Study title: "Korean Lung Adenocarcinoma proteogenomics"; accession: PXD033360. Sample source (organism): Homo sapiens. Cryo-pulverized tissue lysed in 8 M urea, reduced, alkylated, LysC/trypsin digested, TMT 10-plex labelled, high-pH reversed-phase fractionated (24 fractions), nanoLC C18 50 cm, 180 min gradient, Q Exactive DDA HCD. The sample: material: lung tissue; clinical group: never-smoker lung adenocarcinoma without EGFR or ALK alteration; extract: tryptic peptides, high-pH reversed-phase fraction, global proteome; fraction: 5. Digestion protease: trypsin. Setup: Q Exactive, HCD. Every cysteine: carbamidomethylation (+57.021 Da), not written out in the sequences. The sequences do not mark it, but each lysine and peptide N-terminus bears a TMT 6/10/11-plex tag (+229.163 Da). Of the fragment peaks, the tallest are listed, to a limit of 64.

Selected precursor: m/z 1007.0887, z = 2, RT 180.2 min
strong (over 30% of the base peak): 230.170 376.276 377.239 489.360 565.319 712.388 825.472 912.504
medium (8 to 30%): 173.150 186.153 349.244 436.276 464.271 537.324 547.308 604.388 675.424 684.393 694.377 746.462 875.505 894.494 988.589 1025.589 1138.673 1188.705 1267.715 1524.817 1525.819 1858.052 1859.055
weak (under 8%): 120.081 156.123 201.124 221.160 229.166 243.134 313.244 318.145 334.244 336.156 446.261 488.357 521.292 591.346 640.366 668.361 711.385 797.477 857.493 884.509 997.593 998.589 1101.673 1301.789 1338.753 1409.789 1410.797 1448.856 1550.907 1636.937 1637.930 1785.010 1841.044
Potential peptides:
1. FSTFLSLLEAADLK, probability 0.99
Monoisotopic mass: 2012.1600 Da; Error: +1.4 ppm; Bonds covered: 13 of 13; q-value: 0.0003; Neutral mass: 2012.163 Da
What each peak is: [(230.170, "whole tag"), (489.360, "y2"), (376.276, "y1"), (712.388, "b4"), (912.504, "b6"), (565.319, "b3"), (825.472, "b5"), (377.239, "b1"), (464.271, "b2"), (746.462, "y5"), (349.244, "a1"), (684.393, "a4"), (604.388, "y3"), (1025.589, "b7"), (894.494, "b6-H2O"), (875.505, "y6"), (675.424, "y4"), (988.589, "y7"), (1188.705, "y9"), (1267.715, "b9"), (1138.673, "b8"), (537.324, "a3"), (1525.819, "b12 isotope"), (547.308, "b3-H2O"), (694.377, "b4-H2O"), (436.276, "a2"), (1524.817, "b12"), (797.477, "a5"), (1101.673, "y8"), (1301.789, "y10"), (1338.753, "b10"), (997.593, "a7"), (884.509, "a6"), (1637.930, "y13 isotope"), (1448.856, "y11"), (857.493, "y6-H2O"), (1636.937, "y13"), (318.145, "int(STF-H2O)"), (1410.797, "b11 isotope"), (120.081, "immonium F"), (446.261, "b2-H2O"), (201.124, "int(LS)"), (243.134, "int(LE)"), (1409.789, "b11"), (336.156, "int(STF)")]